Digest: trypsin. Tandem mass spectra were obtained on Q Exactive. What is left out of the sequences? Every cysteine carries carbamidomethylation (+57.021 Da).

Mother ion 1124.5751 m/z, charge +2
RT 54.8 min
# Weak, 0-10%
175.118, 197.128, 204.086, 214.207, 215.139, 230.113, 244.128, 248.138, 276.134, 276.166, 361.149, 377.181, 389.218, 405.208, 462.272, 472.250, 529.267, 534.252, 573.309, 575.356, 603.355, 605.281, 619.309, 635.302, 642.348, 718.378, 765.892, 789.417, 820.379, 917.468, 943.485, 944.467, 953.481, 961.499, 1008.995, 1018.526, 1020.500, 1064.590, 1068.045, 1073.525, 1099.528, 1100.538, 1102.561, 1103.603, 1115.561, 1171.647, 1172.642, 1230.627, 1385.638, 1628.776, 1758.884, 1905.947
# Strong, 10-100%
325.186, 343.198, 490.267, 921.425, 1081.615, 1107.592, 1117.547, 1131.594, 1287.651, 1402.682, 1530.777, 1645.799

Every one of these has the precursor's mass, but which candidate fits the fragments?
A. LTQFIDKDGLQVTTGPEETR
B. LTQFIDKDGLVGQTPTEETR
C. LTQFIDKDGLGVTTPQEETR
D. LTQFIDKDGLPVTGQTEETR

Option D.

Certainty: very strong
Interpreted peaks: y1 = 175.12, b2-18 = 197.13, b2 = 215.14, int. TQ = 230.11, int. DK = 244.13, int. QF-28 = 248.14, int. QF = 276.13, y2 = 276.17, b3-18 = 325.19, b3 = 343.20, int. TQF = 377.18, int. QFI = 389.22, y3 = 405.21, a4 = 462.27, b4-18 = 472.25, b4 = 490.27, y4 = 534.25, a5 = 575.36, b5 = 603.36, y5 = 635.30, b6 = 718.38, y14^2 = 765.89, y7 = 820.38, y8 = 921.43, b8-18 = 943.49, b8-17 = 944.47, y17^2 = 953.48, b8 = 961.50, y18-17^2 = 1009.00, b9 = 1018.53, y9 = 1020.50, y19^2 = 1068.05, y10-18 = 1099.53, a10 = 1103.60, precursor-18^2 = 1115.56, y10 = 1117.55, b10 = 1131.59, y11 = 1230.63, y12 = 1287.65, y13-17 = 1385.64, y13 = 1402.68, y14 = 1530.78, y15-17 = 1628.78, y15 = 1645.80, y16 = 1758.88, y17 = 1905.95